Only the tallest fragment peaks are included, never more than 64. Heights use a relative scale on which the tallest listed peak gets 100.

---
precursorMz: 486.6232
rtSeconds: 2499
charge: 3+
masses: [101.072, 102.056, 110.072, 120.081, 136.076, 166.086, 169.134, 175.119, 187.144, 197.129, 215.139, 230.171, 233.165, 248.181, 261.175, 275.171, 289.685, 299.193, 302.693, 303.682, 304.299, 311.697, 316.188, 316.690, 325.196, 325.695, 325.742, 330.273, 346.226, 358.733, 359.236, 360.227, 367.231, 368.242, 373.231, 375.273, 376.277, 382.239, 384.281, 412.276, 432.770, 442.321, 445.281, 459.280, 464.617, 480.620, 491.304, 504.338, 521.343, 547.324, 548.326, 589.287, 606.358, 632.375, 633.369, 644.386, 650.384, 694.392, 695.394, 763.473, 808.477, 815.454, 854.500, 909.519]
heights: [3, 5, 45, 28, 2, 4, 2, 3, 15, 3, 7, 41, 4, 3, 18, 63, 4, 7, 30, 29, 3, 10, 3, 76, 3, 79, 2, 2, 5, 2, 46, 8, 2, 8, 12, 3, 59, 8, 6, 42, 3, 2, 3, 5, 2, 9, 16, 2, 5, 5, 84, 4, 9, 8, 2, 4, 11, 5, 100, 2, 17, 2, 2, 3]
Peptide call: (tmt)-S(-h2o)IHTLFGDK(tmt), probability 75%; or (tmt)-S(-h2o)LHTLFGDK(tmt), probability 15%
Measured neutral mass: 1456.848 Da
Fragment annotation (best match): 110.07: Imm-H | 120.08: Imm-F | 187.14: internal-TL-CO | 197.13: internal-TL-H2O | 215.14: internal-TL | 230.17: intact tag | 275.17: b_3²⁺ | 299.19: b_1 | 316.69: b_4-H2O²⁺ | 325.70: b_4²⁺ | 373.23: b_5-H2O²⁺ | 376.28: y_1 | 382.24: b_5²⁺ | 384.28: a_2 | 412.28: b_2 | 480.62: parent-H2O³⁺ | 491.30: y_2 | 521.34: a_3 | 548.33: y_3 | 632.38: b_4-H2O | 650.38: b_4 | 695.39: y_4 | 763.47: b_5 | 808.48: y_5 | 909.52: y_6

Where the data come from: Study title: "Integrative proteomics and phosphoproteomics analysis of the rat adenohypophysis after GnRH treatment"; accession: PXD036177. Organism of origin: Rattus norvegicus. Sample conditions: material: adenohypophysis; multiplexed conditions: negative control and GnRH (gonadorelin) treated. The protease used was trypsin. Note that the data were acquired on Q Exactive HF with HCD fragmentation.